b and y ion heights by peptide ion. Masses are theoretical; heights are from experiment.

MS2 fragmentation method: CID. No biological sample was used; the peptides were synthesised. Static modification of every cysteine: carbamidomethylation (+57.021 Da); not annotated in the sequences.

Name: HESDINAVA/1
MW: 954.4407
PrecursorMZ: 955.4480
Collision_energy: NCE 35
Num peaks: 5
469.168 8 b4
582.252 11 b5
696.295 8 b6
767.332 27 b7
866.400 100 b8

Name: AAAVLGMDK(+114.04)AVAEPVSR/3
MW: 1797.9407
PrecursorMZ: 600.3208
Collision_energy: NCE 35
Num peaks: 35
214.119 6 b3
229.640 3 y4²⁺
262.151 3 y2
313.187 16 b4
329.680 4 y6²⁺
361.219 2 y3
379.214 6 y7²⁺
414.732 3 y8²⁺
426.271 24 b5
458.272 60 y4
483.293 5 b6
486.253 4 b9²⁺
521.771 13 b10²⁺
535.801 5 y9²⁺
571.305 31 b11²⁺
587.315 31 y5
593.315 2 y10²⁺
606.824 4 b12²⁺
614.333 16 b7
658.352 61 y6
671.345 26 b13²⁺
687.346 100 y12²⁺
719.872 2 b14²⁺
729.360 4 b8
743.888 65 y13²⁺
757.420 11 y7
769.406 4 b15²⁺
793.422 9 y14²⁺
812.922 1 b16²⁺
828.457 20 y8
971.498 3 b9
1042.535 10 b10
1141.603 4 b11
1212.641 1 b12
1341.683 1 b13

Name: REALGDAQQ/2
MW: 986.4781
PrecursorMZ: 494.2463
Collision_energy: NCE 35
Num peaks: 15
147.076 15 y1
275.135 10 y2
286.151 3 b2
346.172 10 y3
357.188 21 b3
421.212 13 b8²⁺
461.199 6 y4
470.272 29 b4
518.221 17 y5
527.294 7 b5
631.305 9 y6
642.321 20 b6
702.342 3 y7
713.358 33 b7
841.416 100 b8

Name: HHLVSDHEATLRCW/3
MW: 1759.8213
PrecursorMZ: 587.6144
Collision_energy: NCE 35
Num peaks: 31
205.097 2 y1
275.125 24 b2
317.660 3 y4²⁺
345.172 5 b6²⁺
365.128 6 y2
388.209 6 b3
413.701 32 b7²⁺
468.224 2 y7²⁺
478.223 67 b8²⁺
487.278 7 b4
513.741 39 b9²⁺
521.229 15 y3
536.753 28 y8²⁺
564.265 6 b10²⁺
574.310 1 b5
594.267 2 y9²⁺
620.807 2 b11²⁺
634.313 16 y4
637.783 9 y10²⁺
687.317 24 y11²⁺
689.337 26 b6
698.858 14 b12²⁺
735.361 55 y5
743.859 100 y12²⁺
778.873 5 b13²⁺
806.398 62 y6
812.388 45 y13²⁺
826.395 4 b7
935.440 26 y7
1072.499 3 y8
1274.558 2 y10

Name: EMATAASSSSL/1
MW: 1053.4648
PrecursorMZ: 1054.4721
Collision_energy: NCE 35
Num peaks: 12
393.198 7 y4
480.230 7 y5
504.212 15 b5
551.267 54 y6
575.249 61 b6
622.304 41 y7
662.281 46 b7
723.352 44 y8
749.313 68 b8
794.389 51 y9
836.345 98 b9
923.378 100 b10

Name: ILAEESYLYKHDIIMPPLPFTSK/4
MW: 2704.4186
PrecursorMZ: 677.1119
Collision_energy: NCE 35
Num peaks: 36
227.175 4 b2
290.160 9 y5²⁺
395.229 2 y7²⁺
443.755 51 y8²⁺
482.261 3 y4
509.276 7 y9²⁺
525.940 2 b13³⁺
556.298 1 b5
563.635 4 b14³⁺
579.314 46 y5
596.324 5 y15³⁺
605.821 2 b10²⁺
607.315 25 b15³⁺
634.018 4 y16³⁺
643.330 2 b6
692.398 3 y6
709.711 28 b18³⁺
731.864 2 b12²⁺
760.398 2 y19³⁺
788.406 5 b13²⁺
789.451 23 y7
791.085 3 b20³⁺
803.412 4 y20³⁺
806.393 2 b7
844.948 19 b14²⁺
853.778 9 b22³⁺
864.785 4 y22³⁺
886.503 27 y8
893.982 12 y15²⁺
910.469 100 b15²⁺
919.477 2 b8
950.524 4 y16²⁺
958.995 4 b16²⁺
1007.521 2 b17²⁺
1017.544 3 y9
1064.063 17 b18²⁺

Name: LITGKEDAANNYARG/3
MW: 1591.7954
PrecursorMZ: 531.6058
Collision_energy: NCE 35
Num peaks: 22
227.175 16 b2
232.140 1 y2
290.646 1 y5²⁺
303.178 12 y3
328.223 2 b3
347.667 8 y6²⁺
383.186 3 y7²⁺
414.727 1 b8²⁺
450.245 7 b9²⁺
466.241 13 y4
507.267 10 b10²⁺
513.340 2 b5
564.288 5 b11²⁺
580.284 10 y5
633.297 9 y12²⁺
645.820 11 b12²⁺
681.338 1 b13²⁺
683.821 100 y13²⁺
694.327 9 y6
740.363 4 y14²⁺
828.446 2 b8
899.483 4 b9

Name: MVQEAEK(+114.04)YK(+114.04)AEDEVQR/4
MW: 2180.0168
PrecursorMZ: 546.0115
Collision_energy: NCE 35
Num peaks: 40
175.119 3 y1
201.627 4 y3²⁺
231.116 14 b2
303.178 15 y2
323.661 2 y5²⁺
359.175 5 b3
388.183 1 y6²⁺
402.246 22 y3
417.870 1 y9³⁺
423.701 6 y7²⁺
445.884 1 b9³⁺
465.721 4 b7²⁺
469.563 1 b10³⁺
488.217 11 b4
498.583 17 y10³⁺
512.577 7 b11³⁺
531.289 22 y4
559.254 5 b5
565.276 14 y12³⁺
593.933 6 b13³⁺
608.290 7 y13³⁺
626.302 38 y9²⁺
626.956 10 b14³⁺
650.977 93 y14³⁺
668.322 6 b9²⁺
669.642 2 b15³⁺
683.999 100 y15³⁺
688.297 8 b6
703.840 2 b10²⁺
747.371 9 y10²⁺
768.362 2 b11²⁺
775.358 13 y6
811.892 4 y11²⁺
825.875 4 b12²⁺
846.395 12 y7
847.411 11 y12²⁺
890.396 5 b13²⁺
911.932 11 y13²⁺
930.435 2 b7
1093.498 1 b8

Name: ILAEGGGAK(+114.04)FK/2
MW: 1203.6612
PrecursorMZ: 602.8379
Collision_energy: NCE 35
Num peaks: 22
227.175 33 b2
294.181 12 y2
298.213 16 b3
389.714 6 y7²⁺
427.255 17 b4
454.235 5 y8²⁺
456.251 6 b9²⁺
484.277 5 b5
489.754 96 y9²⁺
536.319 19 y3
541.298 5 b6
546.296 38 y10²⁺
607.356 2 y4
664.378 15 y5
669.357 6 b8
721.399 30 y6
778.421 100 y7
907.463 45 y8
911.495 14 b9
978.500 90 y9
1058.563 10 b10
1091.584 2 y10

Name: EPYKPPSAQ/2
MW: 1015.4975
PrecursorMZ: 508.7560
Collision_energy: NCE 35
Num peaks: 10
147.076 3 y1
218.114 1 y2
395.708 9 y7²⁺
402.198 2 y4
435.721 4 b8²⁺
444.235 1 y8²⁺
499.251 100 y5
627.346 9 y6
790.409 2 y7
870.436 5 b8